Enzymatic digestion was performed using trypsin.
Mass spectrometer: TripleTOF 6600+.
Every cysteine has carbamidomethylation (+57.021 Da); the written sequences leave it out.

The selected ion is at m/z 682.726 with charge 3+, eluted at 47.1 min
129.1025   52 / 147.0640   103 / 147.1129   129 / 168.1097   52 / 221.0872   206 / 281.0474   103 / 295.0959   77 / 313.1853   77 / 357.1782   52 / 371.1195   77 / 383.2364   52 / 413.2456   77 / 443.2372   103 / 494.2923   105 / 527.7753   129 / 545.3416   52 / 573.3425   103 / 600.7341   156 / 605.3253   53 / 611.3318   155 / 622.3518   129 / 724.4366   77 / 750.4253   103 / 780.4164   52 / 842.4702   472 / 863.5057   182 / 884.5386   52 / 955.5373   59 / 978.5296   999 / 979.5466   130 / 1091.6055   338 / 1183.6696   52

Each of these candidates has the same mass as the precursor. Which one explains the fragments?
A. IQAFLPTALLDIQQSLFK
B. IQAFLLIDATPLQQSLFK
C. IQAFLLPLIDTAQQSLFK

A - IQAFLPTALLDIQQSLFK. Matched b and y fragment ions: 11 for A, 8 for B and 6 for C.

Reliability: very high
Annotation:
978.53 y8
842.47 b8
1091.61 y9
863.51 y7
622.35 y5
147.11 y1
494.29 y4
443.24 b4-NH3
573.34 b5
750.43 y6
313.19 b3
605.33 y5-NH3
129.10 y1-H2O
357.18 int(DIQ)
545.34 a5
1183.67 b11